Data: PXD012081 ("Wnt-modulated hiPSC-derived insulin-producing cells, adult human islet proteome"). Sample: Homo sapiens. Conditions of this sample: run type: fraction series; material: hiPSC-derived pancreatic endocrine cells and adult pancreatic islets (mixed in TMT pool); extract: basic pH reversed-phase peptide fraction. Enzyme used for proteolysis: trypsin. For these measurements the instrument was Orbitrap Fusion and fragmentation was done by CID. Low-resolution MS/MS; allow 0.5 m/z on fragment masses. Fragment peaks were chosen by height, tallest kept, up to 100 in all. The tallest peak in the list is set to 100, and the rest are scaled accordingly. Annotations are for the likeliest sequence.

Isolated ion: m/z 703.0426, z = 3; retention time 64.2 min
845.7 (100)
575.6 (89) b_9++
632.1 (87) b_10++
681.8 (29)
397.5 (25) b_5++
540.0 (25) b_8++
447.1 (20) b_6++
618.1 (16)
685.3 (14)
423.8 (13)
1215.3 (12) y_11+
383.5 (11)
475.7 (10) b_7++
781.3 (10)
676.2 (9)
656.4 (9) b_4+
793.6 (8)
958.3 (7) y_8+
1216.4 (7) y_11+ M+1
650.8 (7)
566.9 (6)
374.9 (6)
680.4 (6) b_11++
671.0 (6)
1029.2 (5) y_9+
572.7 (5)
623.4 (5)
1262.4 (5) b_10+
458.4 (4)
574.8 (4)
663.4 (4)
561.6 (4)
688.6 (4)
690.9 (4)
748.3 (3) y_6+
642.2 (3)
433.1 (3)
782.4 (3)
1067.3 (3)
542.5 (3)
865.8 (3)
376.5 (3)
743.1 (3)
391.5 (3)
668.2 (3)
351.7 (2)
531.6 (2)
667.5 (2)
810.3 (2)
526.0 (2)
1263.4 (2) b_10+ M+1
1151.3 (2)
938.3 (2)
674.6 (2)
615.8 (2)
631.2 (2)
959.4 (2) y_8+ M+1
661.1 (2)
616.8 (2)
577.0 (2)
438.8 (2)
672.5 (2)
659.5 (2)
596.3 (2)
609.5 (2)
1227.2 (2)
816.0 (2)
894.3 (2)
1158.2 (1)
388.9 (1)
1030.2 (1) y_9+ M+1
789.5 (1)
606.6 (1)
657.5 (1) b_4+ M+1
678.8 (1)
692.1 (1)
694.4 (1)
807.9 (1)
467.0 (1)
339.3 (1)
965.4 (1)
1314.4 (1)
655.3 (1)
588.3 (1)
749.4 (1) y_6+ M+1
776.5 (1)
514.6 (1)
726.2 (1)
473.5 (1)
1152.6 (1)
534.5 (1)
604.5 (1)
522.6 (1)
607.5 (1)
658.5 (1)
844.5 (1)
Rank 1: (+229.16)-ALQNHVGEALPPEM(+15.99)VTR
Match confidence: 99%
Lower-ranked matches: none
Mods: a TMT 6/10/11-plex tag on the N-terminus and oxidation on M14
Calculated monoisotopic mass: 2106.1095 Da
Precursor error: -1.7 ppm
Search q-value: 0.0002
Precursor neutral mass: 2106.106 Da